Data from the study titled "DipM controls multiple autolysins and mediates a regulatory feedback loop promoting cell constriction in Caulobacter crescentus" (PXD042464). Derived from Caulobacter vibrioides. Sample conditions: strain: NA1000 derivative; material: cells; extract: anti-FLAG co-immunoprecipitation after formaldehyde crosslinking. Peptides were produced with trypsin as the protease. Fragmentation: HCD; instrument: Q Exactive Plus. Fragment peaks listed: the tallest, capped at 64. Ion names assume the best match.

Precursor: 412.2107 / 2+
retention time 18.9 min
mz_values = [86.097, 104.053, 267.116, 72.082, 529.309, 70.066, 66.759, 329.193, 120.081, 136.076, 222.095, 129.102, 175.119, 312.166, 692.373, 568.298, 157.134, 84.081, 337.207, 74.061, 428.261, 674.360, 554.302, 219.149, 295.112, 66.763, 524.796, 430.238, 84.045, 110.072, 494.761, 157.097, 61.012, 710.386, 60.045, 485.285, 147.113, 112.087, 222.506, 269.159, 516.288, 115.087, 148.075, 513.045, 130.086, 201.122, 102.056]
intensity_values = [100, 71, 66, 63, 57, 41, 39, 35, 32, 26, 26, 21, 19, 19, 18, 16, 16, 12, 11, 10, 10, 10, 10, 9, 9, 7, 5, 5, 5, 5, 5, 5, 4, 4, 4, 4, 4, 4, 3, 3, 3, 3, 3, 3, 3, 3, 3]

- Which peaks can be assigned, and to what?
  imm. P = 70.066, imm. V = 72.082, imm. T = 74.061, imm. M = 104.053, imm. R-NH3 = 112.087, imm. Y = 136.076, y(1) = 175.119, internal TV = 201.122, a(2) = 267.116, b(2) = 295.112, y(3)-NH3 = 312.166, y(3) = 329.193, y(4) = 428.261, y(5) = 529.309, y(6)-H2O = 674.360, y(6) = 692.373

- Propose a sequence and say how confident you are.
  MYTVPGR
Chance of being right: 0.99

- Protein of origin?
  CBM-cenC domain-containing protein (CCNA_01604, A0A0H3C9V4), residues 146 to 152.

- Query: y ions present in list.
  y1, y3, y4, y5 and y6.

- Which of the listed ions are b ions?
  b2.

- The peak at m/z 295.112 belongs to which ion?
  You are looking at b(2) at m/z 295.112, which corresponds to the first 2 residues (MY), charge 1+.